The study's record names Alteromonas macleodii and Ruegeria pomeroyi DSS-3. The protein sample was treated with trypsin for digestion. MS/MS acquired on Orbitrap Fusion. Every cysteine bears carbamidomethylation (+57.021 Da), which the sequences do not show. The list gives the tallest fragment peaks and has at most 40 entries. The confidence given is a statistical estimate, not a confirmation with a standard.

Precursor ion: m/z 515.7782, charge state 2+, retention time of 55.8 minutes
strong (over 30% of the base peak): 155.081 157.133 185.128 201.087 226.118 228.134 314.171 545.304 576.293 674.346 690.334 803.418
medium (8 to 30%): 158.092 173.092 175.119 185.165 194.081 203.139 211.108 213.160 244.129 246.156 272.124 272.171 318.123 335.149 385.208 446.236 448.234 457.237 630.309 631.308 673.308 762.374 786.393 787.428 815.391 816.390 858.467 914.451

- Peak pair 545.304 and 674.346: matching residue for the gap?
  That is a gap of 129.042, so it matches glutamate (E) (residue mass 129.043).

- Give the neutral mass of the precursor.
  It is 1029.542 Da, since (m/z − 1.00728) × 2 gives that value.

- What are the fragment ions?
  {"y1": 175.12, "y2": 246.16, "y4": 446.24, "y5": 545.30, "y6": 674.35, "y7": 787.43, "y8": 858.47, "b2": 173.09, "b3": 244.13, "y1-NH3": 158.09, "b2-H2O": 155.08, "b3-H2O": 226.12, "internal AEA": 272.12, "internal ALE": 314.17}

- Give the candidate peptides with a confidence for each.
  #1 ATALEVAEAR 99%
Probably co-isolated: VQLNGALCR (2+, m/z 515.78): b2 228.13, y2 335.15, y3 448.23, y5 576.29, y6 690.33, y7 803.42